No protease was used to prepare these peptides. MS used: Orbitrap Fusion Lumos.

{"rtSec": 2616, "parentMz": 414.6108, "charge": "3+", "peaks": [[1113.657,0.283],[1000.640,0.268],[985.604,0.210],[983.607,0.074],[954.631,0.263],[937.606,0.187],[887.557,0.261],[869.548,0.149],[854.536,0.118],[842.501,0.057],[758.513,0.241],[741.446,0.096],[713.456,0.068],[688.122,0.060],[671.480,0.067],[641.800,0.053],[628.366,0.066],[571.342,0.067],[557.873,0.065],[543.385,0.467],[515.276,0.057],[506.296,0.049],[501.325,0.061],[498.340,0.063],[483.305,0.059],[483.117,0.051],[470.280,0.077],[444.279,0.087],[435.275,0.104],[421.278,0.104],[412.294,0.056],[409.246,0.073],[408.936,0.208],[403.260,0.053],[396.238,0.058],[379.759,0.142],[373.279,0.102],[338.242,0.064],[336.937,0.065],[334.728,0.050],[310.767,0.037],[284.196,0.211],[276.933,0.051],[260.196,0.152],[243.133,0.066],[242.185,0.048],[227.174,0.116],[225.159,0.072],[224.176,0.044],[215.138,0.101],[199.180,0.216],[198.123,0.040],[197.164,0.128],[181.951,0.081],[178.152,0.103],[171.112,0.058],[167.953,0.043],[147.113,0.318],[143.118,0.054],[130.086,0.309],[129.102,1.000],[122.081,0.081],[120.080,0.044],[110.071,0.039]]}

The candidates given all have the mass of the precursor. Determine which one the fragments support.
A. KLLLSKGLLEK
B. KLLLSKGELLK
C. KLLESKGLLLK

C, i.e. KLLESKGLLLK. Matching the b and y ions to the spectrum gives 5 for A, 9 for B and 14 for C.

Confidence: 0.99
Fragment matches:
  147.113 y1
  260.196 y2
  373.279 y3
  543.385 y5
  671.480 y6
  758.513 y7
  379.759 y7^2
  887.557 y8
  444.279 y8^2
  1000.640 y9
  242.185 b2
  571.342 b5
  869.548 b8
  435.275 b8^2
  129.102 y1-18
  130.086 y1-17
  983.607 y9-17
  224.176 b2-18
  225.159 b2-17
  338.242 b3-17
  483.305 b9-17^2
  408.936 parent-17^3
  143.118 internal GL-28
  171.112 internal GL
  199.180 internal LL-28
  215.138 internal LE-28
  227.174 internal LL
  243.133 internal LE
  284.196 internal GLL
  412.294 internal KGLL